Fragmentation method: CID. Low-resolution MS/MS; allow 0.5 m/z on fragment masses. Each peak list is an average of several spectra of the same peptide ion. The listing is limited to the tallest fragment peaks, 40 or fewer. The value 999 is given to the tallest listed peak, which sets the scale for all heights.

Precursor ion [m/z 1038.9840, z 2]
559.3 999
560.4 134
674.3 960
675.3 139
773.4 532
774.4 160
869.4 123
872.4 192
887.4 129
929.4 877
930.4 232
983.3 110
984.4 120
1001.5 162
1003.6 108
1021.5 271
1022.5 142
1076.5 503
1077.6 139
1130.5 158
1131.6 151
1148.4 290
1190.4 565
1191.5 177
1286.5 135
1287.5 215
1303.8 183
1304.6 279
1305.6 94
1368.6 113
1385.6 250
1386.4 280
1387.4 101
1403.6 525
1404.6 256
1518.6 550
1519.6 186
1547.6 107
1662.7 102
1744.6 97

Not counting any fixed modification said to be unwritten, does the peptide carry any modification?
No, none to report.

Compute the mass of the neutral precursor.
2075.953 Da [(m/z − 1.00728) × 2].

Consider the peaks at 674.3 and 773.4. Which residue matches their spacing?
A gap of 99.1 fits valine (V), residue mass 99.1.

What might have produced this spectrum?
ATLEDDELNFGVVDPEGEK
P(correct): 99%

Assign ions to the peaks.
559.3 (y(5)); 560.4 (y(5) 13C); 674.3 (y(6)); 675.3 (y(6) 13C); 773.4 (y(7)); 869.4 (b(8)-H2O); 872.4 (y(8)); 887.4 (b(8)); 929.4 (y(9)); 930.4 (y(9) 13C); 983.3 (b(9)-H2O); 984.4 (b(9)-NH3); 1001.5 (b(9)); 1003.6 (y(18)^2); 1076.5 (y(10)); 1077.6 (y(10) 13C); 1130.5 (b(10)-H2O); 1148.4 (b(10)); 1190.4 (y(11)); 1191.5 (y(11) 13C); 1286.5 (b(12)-H2O or y(12)-NH3); 1287.5 (b(12)-NH3); 1303.8 (y(12)); 1304.6 (b(12)); 1305.6 (b(12) 13C); 1385.6 (b(13)-H2O); 1403.6 (b(13)); 1404.6 (b(13) 13C); 1518.6 (b(14)); 1519.6 (b(14) 13C); 1547.6 (y(14)); 1662.7 (y(15)); 1744.6 (b(16))

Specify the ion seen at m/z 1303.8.
m/z 1303.8, ion y(12), the last 12 residues (LNFGVVDPEGEK), charge 1+.

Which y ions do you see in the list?
y5, y6, y7, y8, y9, y10, y11, y12, y14, y15 and y18.